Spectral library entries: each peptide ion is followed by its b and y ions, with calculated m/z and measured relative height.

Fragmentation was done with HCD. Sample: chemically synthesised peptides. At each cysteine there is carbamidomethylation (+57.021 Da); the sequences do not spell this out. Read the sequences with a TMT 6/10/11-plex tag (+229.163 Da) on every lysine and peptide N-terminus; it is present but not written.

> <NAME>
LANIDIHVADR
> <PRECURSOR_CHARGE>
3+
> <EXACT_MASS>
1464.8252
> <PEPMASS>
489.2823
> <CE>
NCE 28
mass/charge   intensity  annotation
    175.119          32          y1
    290.146           3          y2
    299.159          91        y5++
    343.254           6          b1
    355.701         100        y6++
    361.183          40          y3
    413.214           7        y7++
    414.291           6          b2
    460.251          85          y4
    503.798          46        b7++
    528.334          38          b3
    553.332          11        b8++
    588.851           3        b9++
    597.310          42          y5
    641.418           8          b4
    646.364          18       b10++
    710.394           9          y6
    756.445         100          b5
    825.421           8          y7
    869.529          30          b6

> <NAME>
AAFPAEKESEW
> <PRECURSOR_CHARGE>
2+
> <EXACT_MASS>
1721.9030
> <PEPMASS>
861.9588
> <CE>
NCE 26
mass/charge   intensity  annotation
    205.097           1          y1
    301.207          24          b1
    372.244          36          b2
    519.313          81          b3
    587.355          11        b7++
    602.806           6        y8++
    616.366           2          b4
    651.877          36        b8++
    676.340           3        y9++
    687.403           6          b5
    695.393          18        b9++
    759.914         100       b10++
    816.445          14          b6
    907.472          20          y5
   1036.515           6          y6
   1107.552           5          y7
   1204.605          83          y8
   1351.673          25          y9
   1422.710          21         y10

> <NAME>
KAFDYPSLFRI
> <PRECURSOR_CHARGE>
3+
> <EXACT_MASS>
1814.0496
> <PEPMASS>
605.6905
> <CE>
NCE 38
mass/charge   intensity  annotation
    132.102           1          y1
    294.218           7        b1++
    329.736           6        b2++
    366.724           3        y6++
    403.270           7        b3++
    435.271           2          y3
    460.784         100        b4++
    542.316          22        b5++
    587.428           1          b1
    590.842           4        b6++
    634.358          26        b7++
    635.388           8          y5
    690.900          11        b8++
    732.440          14          y6
    764.434          11        b9++
    895.504          28          y7
    920.561           3          b4
   1010.531           2          y8
   1157.599           2          y9
   1228.636           3         y10

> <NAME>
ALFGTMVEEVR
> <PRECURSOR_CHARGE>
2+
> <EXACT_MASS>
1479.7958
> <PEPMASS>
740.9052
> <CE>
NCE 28
mass/charge   intensity  annotation
    175.119          32          y1
    274.187         100          y2
    301.207          45          b1
    403.230          20          y3
    414.291          43          b2
    532.273           3          y4
    561.360          19          b3
    618.381           4          b4
    631.341           4          y5
    719.429          21          b5
    762.381           5          y6
    850.469          15          b6
    863.429           5          y7
    920.451          19          y8
    949.538          14          b7
   1067.519          25          y9
   1078.580          18          b8
   1180.603          24         y10
   1207.623          44          b9
   1306.691          11         b10

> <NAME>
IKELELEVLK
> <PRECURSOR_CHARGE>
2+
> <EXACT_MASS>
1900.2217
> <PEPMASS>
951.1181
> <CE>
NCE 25
mass/charge   intensity  annotation
    343.254          25          b1
    376.276         100          y1
    489.360          49          y2
    588.428          60          y3
    700.512          16          b2
    706.942          22        b8++
    717.471          17          y4
    763.484          22        b9++
    779.995          31        y9++
    829.555          41          b3
    830.555          43          y5
    942.639          64          b4
   1071.681          41          b5
   1313.808          55          b7
   1412.876          41          b8
   1558.982          10          y9

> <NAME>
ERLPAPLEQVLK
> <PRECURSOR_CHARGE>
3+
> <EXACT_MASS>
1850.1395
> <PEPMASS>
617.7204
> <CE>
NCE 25
mass/charge   intensity  annotation
    376.276          33          y1
    489.360         100          y2
    568.337          67        b8++
    588.428          33          y3
    612.382          67        y9++
    632.367          67        b9++
    681.901         100       b10++
    716.487          33          y4

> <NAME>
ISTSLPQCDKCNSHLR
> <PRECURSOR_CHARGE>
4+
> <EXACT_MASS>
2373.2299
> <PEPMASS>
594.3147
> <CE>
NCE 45
mass/charge   intensity  annotation
    175.119          38          y1
    213.135           1        y3++
    288.203           9          y2
    343.254          40          b1
    425.262           8          y3
    430.286          35          b2
    512.294           9          y4
    531.334          54          b3
    572.316          22        y7++
    618.366         100          b4
    626.337           7          y5
    629.830           7        y8++
    709.845          17        y9++
    731.450          15          b5
    773.874          10       y10++
    786.368           8          y6
    822.401          12       y11++
   1143.625           2          y7
   1258.652           1          y8
   1418.683           2          y9

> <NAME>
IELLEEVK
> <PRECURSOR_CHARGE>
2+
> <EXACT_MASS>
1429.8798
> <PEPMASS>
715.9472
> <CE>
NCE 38
mass/charge   intensity  annotation
    343.254          74          b1
    376.276          90          y1
    472.297         100          b2
    475.344          50          y2
    585.381          54          b3
    604.387          34          y3
    698.465          33          b4
    733.429          34          y4
    827.508          26          b5
    846.513          23          y5
    956.550          31          b6
    959.597          15          y6
   1055.619          13          b7
   1088.640          23          y7

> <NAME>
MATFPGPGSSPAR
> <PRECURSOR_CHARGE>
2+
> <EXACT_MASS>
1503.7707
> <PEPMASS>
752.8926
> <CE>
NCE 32
mass/charge   intensity  annotation
    175.119          91          y1
    246.156          11          y2
    336.177           2        y7++
    343.209          14          y3
    361.211          50          b1
    413.214           8        y9++
    430.241           7          y4
    432.248          41          b2
    517.273          29          y5
    533.295          59          b3
    671.347          11          y7
    680.364          80          b4
    728.369          11          y8
    777.417           3          b5
    825.421         100          y9
    834.438          20          b6
    972.490          26         y10
    988.512          32          b8
   1073.537          31         y11
   1075.544          11          b9
   1144.575          50         y12
   1162.576          14         b10
   1259.629          14         b11
   1330.666          39         b12

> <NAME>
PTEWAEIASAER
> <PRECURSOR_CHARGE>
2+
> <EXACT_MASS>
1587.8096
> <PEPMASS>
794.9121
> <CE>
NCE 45
mass/charge   intensity  annotation
    175.119         100          y1
    304.162          10          y2
    327.223           3          b1
    375.199           9          y3
    428.271          20          b2
    462.231          10          y4
    533.268          12          y5
    557.313          55          b3
    646.352          23          y6
    743.393          33          b4
    775.394           4          y7
    814.430          32          b5
    846.432           8          y8
    943.472          40          b6
   1032.511          10          y9
   1056.556           4          b7
   1161.553           2         y10
   1262.601           1         y11